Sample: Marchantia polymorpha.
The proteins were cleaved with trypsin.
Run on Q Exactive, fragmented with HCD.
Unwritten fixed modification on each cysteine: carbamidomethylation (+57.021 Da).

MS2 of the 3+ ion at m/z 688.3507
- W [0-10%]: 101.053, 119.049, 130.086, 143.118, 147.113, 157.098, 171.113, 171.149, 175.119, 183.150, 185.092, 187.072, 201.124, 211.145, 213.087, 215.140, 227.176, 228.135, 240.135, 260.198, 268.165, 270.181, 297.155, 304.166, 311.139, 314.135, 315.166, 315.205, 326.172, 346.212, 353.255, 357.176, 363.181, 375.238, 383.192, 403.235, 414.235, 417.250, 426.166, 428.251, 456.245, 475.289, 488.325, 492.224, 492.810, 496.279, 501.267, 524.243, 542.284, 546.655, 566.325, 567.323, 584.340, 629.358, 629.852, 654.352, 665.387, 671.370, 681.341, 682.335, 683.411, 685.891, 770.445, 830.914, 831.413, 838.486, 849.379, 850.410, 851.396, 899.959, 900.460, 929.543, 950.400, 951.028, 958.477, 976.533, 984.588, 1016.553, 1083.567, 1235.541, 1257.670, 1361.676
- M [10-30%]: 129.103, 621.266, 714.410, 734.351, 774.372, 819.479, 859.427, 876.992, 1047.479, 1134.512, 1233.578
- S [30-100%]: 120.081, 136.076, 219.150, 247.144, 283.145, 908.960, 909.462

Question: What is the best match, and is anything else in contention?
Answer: FVVGLGEKVSPTDIEEGMR
Confidence: fairly confident

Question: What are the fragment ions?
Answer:
mz,ion
120.081,imm. F
129.103,VG-CO internal
143.118,GL-CO internal
157.098,VG internal
171.113,GL internal
175.119,y(1)
185.092,SP internal
187.072,GE internal
219.150,a(2)
228.135,GLG internal
247.144,b(2)
270.181,VGL internal
297.155,GEK-H2O internal
311.139,y(5)(2+)
314.135,PTD internal
315.166,GEK internal
315.205,KVS internal
346.212,b(3)
357.176,GLGE internal
363.181,y(3)
375.238,a(4)
403.235,b(4)
414.235,GEKV internal
428.251,LGEK internal
492.224,y(4)
524.243,y(9)(2+)
621.266,y(5)
681.341,y(12)(2+)
734.351,y(6)
774.372,y(14)(2+)
830.914,y(15)(2+)
831.413,y(15)(2+) 13C
849.379,y(7)
859.427,y(16)(2+)
899.959,y(17)-H2O(2+)
900.460,y(17)-H2O(2+) 13C
908.960,y(17)(2+)
909.462,y(17)(2+) 13C
929.543,b(9)
1047.479,y(9)
1134.512,y(10)
1233.578,y(11)
1361.676,y(12)

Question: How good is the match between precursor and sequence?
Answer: Expected m/z 688.3541; deviation -4.9 ppm.

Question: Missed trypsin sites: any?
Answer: Cleavage did not occur after K8; the total is 1.